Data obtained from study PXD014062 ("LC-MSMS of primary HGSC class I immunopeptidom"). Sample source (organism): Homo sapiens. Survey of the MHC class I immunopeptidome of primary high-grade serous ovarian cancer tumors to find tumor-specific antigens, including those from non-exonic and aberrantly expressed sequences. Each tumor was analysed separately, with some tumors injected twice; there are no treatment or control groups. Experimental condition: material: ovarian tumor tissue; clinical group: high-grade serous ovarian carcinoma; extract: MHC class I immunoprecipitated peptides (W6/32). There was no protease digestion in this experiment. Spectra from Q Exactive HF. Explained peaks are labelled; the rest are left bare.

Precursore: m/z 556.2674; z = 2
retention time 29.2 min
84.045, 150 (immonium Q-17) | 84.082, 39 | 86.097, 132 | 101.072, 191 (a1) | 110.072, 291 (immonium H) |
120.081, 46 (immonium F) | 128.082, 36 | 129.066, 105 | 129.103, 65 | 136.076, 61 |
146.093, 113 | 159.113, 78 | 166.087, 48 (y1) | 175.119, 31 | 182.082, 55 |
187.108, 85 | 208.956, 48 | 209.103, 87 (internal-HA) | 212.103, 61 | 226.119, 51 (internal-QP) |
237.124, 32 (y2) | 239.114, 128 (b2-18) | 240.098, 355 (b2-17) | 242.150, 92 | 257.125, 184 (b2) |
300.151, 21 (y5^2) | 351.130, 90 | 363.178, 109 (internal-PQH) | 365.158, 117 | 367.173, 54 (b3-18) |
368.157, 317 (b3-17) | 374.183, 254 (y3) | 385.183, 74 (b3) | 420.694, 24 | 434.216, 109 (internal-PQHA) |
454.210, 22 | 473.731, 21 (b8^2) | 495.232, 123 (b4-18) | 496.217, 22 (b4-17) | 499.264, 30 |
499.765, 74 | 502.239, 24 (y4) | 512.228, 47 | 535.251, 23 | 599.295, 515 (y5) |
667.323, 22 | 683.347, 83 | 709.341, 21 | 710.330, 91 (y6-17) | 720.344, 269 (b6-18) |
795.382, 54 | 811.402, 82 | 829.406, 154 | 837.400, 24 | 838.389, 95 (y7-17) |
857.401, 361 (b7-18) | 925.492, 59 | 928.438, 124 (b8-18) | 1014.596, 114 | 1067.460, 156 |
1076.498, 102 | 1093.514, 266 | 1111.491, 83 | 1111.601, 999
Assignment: QQQQPQHAF
Confidence: 99%
Modifications: none
Elemental formula: C48H70N16O15
Bond coverage: 7 of 8
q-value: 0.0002
Protein's organism: Homo sapiens
Precursor neutral mass: 1110.520 Da